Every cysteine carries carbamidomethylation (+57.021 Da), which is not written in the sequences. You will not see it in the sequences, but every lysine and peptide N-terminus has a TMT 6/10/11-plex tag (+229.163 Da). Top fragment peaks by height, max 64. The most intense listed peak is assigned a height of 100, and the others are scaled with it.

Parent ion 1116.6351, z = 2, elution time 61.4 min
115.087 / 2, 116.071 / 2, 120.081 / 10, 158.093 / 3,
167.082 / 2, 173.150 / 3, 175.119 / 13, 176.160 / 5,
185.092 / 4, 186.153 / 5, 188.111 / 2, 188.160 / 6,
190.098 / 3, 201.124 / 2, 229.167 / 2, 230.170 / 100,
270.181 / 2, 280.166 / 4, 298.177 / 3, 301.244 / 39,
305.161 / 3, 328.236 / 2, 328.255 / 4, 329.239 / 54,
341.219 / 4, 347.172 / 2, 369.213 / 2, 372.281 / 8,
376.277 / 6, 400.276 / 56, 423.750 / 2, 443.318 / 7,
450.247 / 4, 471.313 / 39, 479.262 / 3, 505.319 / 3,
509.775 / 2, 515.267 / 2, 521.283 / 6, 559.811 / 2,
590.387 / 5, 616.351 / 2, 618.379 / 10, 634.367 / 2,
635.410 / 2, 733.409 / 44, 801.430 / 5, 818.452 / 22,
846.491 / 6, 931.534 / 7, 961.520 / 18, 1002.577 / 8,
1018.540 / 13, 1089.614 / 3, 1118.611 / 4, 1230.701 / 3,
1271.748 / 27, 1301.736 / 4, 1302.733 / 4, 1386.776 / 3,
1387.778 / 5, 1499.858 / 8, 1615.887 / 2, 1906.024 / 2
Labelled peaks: {"tag ion": 230.170, "b2": 400.276, "b1": 329.239, "b5": 733.409, "b3": 471.313, "a1": 301.244, "y13": 1271.748, "y8": 818.452, "b7": 961.520, "b8": 1018.540, "y1": 175.119, "immonium F": 120.081, "b4": 618.379, "y15": 1499.858, "y10": 1002.577, "a2": 372.281, "a3": 443.318, "y9": 931.534, "y5": 521.283, "b6": 846.491, "a4": 590.387, "y8-NH3": 801.430, "y14+i": 1387.778, "y4": 450.247, "b11+i": 1302.733, "b11": 1301.736, "int(LPS-H2O)": 280.166, "int(GVLA)": 341.219, "int(PS)": 185.092, "b10": 1230.701, "y14": 1386.776, "y1-NH3": 158.093, "int(LPS)": 298.177, "y2-NH3": 305.161, "int(SI)": 201.124, "int(ALPS)": 369.213, "int(PS-H2O)": 167.082, "int(GVL)": 270.181, "y6": 634.367, "int(AGAF)": 347.172}
Peptide: VAAFDLDGVLALPSIAGAFR
Confidence: confident
Other candidates: -
Mods: only the fixed ones; Calculated mass: 2231.2517 Da; Backbone bonds with an ion: 15 of 19; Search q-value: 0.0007; Protein: Bifunctional epoxide hydrolase 2 (Ephx2, P34914); Location: 5-24; Observed mass: 2231.256 Da; Residues whose order the peaks leave open: V9-L10, P13-S14, G17-F19

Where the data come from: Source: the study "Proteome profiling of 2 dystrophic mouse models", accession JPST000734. Species: Mus musculus. Conditions of this sample: strain: C57BL/6 background; material: tibialis anterior muscle; health: mixed: healthy and Duchenne muscular dystrophy models; time: 16 weeks of age; multiplexed genotypes: wild type, mdx, mdx52 (3 mice each); fraction: IEF fraction 29. Protease used: trypsin. Spectra from Q Exactive, fragmentation method HCD.